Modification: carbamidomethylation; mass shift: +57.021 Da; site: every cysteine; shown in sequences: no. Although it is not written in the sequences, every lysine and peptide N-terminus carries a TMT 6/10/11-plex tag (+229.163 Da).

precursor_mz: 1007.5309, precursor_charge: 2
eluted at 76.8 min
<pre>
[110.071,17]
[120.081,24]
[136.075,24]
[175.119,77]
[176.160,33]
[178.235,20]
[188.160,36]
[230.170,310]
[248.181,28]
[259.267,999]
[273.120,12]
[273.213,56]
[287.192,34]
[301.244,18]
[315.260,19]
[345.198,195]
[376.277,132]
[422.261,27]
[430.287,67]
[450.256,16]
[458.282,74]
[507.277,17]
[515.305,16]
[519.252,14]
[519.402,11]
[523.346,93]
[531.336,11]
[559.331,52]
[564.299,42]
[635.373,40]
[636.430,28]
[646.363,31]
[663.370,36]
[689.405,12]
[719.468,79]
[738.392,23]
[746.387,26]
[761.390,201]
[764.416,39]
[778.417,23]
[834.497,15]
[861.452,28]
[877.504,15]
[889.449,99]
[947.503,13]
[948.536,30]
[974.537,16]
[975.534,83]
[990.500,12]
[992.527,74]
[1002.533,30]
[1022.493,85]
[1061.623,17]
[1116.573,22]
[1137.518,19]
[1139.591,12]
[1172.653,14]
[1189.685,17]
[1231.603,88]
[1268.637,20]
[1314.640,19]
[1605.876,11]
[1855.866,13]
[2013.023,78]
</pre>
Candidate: DITSDQLNDM(+15.99)IFK, very high, 99%
Mass error: -1.1 ppm
Explained intensity: 46%
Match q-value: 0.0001
From protein: 3-dehydroquinate synthase (aroB, A3F3H1)
Residues: 208-220
Protein's organism: Bacillus subtilis
Annotation: 120.081 imm. F; 230.170 intact tag; 345.198 b1; 376.277 y1; 430.287 a2; 458.282 b2; 523.346 y2; 531.336 a3; 559.331 b3; 636.430 y3; 646.363 b4; 719.468 y4-64; 761.390 b5; 834.497 y5-64; 861.452 a6; 889.449 b6; 948.536 y6-64; 974.537 a7; 975.534 parent-64^2; 1002.533 b7; 1061.623 y7-64; 1116.573 b8; 1189.685 y8-64; 1231.603 b9; 1314.640 b10-64; 1605.876 y12-64
Probable co-eluting peptide: GYGGVTIDFEQVSAADR, charge 2, m/z 1007.51; its peaks: 175.119 y1; 450.256 b2; 507.277 b3; 519.252 y5; 564.299 b4; 663.370 b5; 764.416 b6; 877.504 b7; 992.527 b8; 1022.493 y9; 1137.518 y10; 1139.591 b9; 1268.637 b10

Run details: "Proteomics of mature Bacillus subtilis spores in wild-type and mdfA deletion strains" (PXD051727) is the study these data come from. Taxonomy: Bacillus subtilis PY79. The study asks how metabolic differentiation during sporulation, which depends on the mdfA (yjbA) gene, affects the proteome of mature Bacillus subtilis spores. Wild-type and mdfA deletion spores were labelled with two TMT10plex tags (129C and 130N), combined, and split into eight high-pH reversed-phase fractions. Sample conditions: strain: PY79; material: mature spores; extract: high pH reversed-phase peptide fraction; fraction: 3. Peptides were generated by digestion with trypsin. Acquisition was done on Orbitrap Fusion.